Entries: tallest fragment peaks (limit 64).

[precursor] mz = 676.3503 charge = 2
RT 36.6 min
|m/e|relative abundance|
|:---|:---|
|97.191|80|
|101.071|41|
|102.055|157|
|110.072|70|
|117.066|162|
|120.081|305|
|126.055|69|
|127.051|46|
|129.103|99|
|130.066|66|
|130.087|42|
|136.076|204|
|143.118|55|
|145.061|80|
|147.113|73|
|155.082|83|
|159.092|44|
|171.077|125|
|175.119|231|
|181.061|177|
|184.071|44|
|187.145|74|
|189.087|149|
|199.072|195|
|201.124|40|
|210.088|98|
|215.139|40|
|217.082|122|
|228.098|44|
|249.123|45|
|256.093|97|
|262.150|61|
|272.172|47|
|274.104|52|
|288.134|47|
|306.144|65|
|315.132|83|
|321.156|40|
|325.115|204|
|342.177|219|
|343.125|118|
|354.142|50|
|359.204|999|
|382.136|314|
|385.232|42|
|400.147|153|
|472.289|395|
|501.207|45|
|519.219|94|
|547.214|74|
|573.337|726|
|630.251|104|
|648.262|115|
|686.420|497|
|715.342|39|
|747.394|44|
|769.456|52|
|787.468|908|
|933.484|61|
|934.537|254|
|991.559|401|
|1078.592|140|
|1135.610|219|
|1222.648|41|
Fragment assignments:
175.12	y1 +R
262.15	y2 +S
359.20	y3 +P
472.29	y4 +L
573.34	y5 +T
686.42	y6 +L
787.47	y7 +T
934.54	y8 +F
991.56	y9 +G
1078.59	y10 +S
1135.61	y11 +G
1222.65	y12 +S
217.08	b2 +ES
274.10	b3 +G
342.18	y3-NH3
769.46	y7-H2O
385.23	y7-H2O(2+)
199.07	b2-H2O
256.09	b3-H2O
343.13	b4-H2O
400.15	b5-H2O
547.21	b6-H2O
648.26	b7-H2O
102.06	a1
189.09	a2
117.07	internal SG-CO
127.05	internal SG-H2O
145.06	internal SG
187.15	internal TL-CO
215.14	internal TL
249.12	internal FT
288.13	internal GFT-H2O
306.14	internal GFT
120.08	Imm-F
Peptide: ESGSGFTLTLPSR
Est. probability: 99%
Calculated monoisotopic mass: 1350.6779 Da | Precursor mass error: +6.0 ppm | Cleavages seen: 12 of 12 | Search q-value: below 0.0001 | Source protein: Apolipophorins (Q9U943) | Residues: 2147-2159

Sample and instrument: The sample: material: dried whole insect powder. Protein digestion was performed with trypsin. Instrument = Q Exactive HF.